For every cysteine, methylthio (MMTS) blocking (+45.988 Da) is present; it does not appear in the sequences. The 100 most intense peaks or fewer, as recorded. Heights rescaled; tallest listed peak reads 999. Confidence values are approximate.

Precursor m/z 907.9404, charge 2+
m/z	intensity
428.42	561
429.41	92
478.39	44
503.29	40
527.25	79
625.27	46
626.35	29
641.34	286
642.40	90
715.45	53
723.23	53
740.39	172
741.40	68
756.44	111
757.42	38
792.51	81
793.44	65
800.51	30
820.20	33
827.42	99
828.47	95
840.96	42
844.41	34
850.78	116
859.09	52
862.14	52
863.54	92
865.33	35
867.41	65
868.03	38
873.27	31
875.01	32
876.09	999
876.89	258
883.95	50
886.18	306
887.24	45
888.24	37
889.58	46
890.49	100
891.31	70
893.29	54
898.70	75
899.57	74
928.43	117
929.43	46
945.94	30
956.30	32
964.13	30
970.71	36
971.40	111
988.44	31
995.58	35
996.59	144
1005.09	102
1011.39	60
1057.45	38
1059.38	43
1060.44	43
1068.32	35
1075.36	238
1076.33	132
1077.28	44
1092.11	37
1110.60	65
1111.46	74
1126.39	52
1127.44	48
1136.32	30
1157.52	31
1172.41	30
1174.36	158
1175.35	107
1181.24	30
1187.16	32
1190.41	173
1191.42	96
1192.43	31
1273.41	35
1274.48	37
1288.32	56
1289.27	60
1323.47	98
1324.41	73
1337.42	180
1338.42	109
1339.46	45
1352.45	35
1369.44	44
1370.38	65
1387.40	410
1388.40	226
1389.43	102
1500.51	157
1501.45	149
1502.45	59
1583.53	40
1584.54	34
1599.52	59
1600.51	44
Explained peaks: 428.42 y4, 429.41 y4 M+1, 527.25 y5, 625.27 b5, 641.34 y6, 642.40 y6 M+1, 723.23 b6-NH3, 740.39 b6, 741.40 b6 M+1, 756.44 y7, 757.42 y7 M+1, 792.51 b14^2+, 827.42 y8, 928.43 y9, 929.43 y9 M+1, 971.40 b8-NH3, 988.44 b8, 1057.45 y10-H2O, 1059.38 b9, 1075.36 y10, 1076.33 y10 M+1, 1172.41 y11-H2O, 1174.36 b10, 1175.35 b10 M+1, 1190.41 y11, 1191.42 y11 M+1, 1288.32 b11, 1337.42 y12, 1338.42 y12 M+1, 1369.44 b12-H2O, 1370.38 b12-NH3, 1387.40 b12, 1388.40 b12 M+1, 1500.51 y13, 1501.45 y13 M+1, 1583.53 b14, 1584.54 b14 M+1, 1599.52 y14, 1600.51 y14 M+1
Hits: {"SKVYFDM(ox)TADNVPVGR": 0.99}
Elemental formula: C79H123N21O26S
Error: -0.4 ppm
Intensity explained: 50%
Order not fixed by the main ion series: S1-K2, P13-V14, G15-R16

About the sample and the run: The sample analysed here came from Bemisia tabaci. Sample details: material: whole adult insects; medium: cotton seedlings. Digestion enzyme: trypsin. Analysis was carried out on LTQ Orbitrap Velos. Fragment tolerance: 0.5 m/z.